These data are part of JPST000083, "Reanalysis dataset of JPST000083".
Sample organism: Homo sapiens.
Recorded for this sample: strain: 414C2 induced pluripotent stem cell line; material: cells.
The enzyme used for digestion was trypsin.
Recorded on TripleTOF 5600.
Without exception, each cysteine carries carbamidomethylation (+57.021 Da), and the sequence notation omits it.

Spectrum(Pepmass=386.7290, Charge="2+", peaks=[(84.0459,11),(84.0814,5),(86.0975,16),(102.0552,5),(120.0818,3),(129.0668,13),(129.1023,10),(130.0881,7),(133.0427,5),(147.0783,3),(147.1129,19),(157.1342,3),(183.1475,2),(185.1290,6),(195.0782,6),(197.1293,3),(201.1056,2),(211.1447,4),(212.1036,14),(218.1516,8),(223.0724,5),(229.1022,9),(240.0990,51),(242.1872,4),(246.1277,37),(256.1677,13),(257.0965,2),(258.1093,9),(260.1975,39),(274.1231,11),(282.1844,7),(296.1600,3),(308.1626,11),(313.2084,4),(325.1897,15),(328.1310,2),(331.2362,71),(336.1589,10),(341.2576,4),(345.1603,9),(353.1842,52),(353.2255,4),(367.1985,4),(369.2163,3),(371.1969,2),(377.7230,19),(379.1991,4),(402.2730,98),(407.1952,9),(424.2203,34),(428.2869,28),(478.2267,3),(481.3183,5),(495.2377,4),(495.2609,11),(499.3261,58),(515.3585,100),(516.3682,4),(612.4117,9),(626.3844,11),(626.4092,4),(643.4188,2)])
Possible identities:
1. EQLAALK [99%]
PTMs: none
Monoisotopic mass: 771.4491 Da
Intensity explained: 64%
Bonds covered: 6 of 6
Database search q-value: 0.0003
Order not shown by the fragments: none
Fragment annotation: 515.3585 = y5, 402.2730 = y4, 331.2362 = y3, 353.1842 = b3-H2O, 240.0990 = b2-H2O, 260.1975 = y2, 424.2203 = b4-H2O, 377.7230 = p-H2O^2+, 147.1129 = y1, 86.0975 = immonium L/I, 256.1677 = internal-LAA, 495.2609 = b5-H2O, 84.0459 = immonium E-H2O, 626.3844 = y6-NH3, 129.1023 = y1-H2O, 258.1093 = b2, 130.0881 = y1-NH3, 185.1290 = internal-LA, 84.0814 = immonium K-NH3, 102.0552 = a1, 242.1872 = y2-H2O, 157.1342 = internal-LA-CO, 643.4188 = y6, 371.1969 = b3